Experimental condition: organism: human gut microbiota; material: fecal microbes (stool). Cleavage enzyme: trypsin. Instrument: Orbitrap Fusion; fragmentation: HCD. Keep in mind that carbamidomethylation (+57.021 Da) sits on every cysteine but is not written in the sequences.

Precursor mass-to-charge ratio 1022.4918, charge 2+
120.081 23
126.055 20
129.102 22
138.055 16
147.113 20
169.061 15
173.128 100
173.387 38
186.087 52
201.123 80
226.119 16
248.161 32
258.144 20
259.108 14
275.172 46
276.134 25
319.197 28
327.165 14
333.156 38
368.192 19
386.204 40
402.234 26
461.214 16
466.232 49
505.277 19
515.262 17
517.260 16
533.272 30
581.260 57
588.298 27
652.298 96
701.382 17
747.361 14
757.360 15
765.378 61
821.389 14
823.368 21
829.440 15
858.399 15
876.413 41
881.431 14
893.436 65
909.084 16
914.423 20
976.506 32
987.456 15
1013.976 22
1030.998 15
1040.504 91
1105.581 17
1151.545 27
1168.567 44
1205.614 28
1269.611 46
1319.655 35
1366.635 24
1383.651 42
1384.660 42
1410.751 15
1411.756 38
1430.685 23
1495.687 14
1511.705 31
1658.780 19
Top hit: SIGQFQNTQFQLADM(ox)ATK
Est. probability: 99%
Molecular formula: C88H138N24O30S; Mass error: -2.0 ppm; Matched intensity: 81%; Cleavages seen: 16 of 17; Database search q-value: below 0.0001; Measured neutral mass: 2042.969 Da
Assigned peaks: 173.128 is a2; 652.298 is y6; 1040.504 is y9; 201.123 is b2; 893.436 is y8; 765.378 is y7; 581.260 is y5; 186.087 is internal-GQ; 466.232 is y4; 1269.611 is y11; 1168.567 is y10; 1384.660 is y12 isotope; 1383.651 is y12; 876.413 is b8; 386.204 is b4; 333.156 is internal-GQF; 1319.655 is y12-64; 248.161 is y2; 976.506 is y9-64; 1511.705 is y13; 533.272 is b5; 1205.614 is y11-64; 319.197 is y3; 588.298 is y6-64; 1151.545 is b10; 402.234 is y4-64; 276.134 is internal-QF; 1366.635 is y12-17; 120.081 is immonium F; 129.102 is y1-18; 1013.976 is precursor-17^2; 147.113 is y1; 258.144 is b3; 505.277 is a5; 1658.780 is y14; 368.192 is b4-18; 701.382 is y7-64; 515.262 is b5-18; 517.260 is y5-64; 461.214 is internal-GQFQ; 858.399 is b8-18; 987.456 is b9-17; 829.440 is y8-64; 757.360 is b7-18; 821.389 is y14-17^2; 747.361 is y7-18